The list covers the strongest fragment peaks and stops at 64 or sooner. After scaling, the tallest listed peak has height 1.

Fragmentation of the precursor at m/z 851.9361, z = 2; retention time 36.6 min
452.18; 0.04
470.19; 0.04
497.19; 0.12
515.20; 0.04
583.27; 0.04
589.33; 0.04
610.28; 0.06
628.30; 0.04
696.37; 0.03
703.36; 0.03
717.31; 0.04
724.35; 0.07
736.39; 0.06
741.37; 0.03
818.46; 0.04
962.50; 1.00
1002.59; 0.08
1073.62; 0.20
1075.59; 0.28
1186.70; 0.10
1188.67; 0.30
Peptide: EGDNVLLPEFGGTQVK
Posterior probability: 90%
Modifications: none | Chemical formula: C75H119N19O26 | Theoretical neutral mass: 1701.8574 Da | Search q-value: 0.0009
Identified fragments: 589.33 [y6]; 736.39 [y7]; 962.50 [y9]; 1075.59 [y10]; 1188.67 [y11]; 515.20 [b5]; 628.30 [b6]; 741.37 [b7]; 497.19 [b5-H2O]; 610.28 [b6-H2O]; 724.35 [b7-NH3]

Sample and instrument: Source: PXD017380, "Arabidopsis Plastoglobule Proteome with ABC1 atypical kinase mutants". Organism: Arabidopsis thaliana. Conditions of this sample: strain: Col-0; time: 2.5 weeks growth; medium: soil, 16 hour photoperiod. The protein sample was treated with trypsin for digestion. MS used: Q Exactive.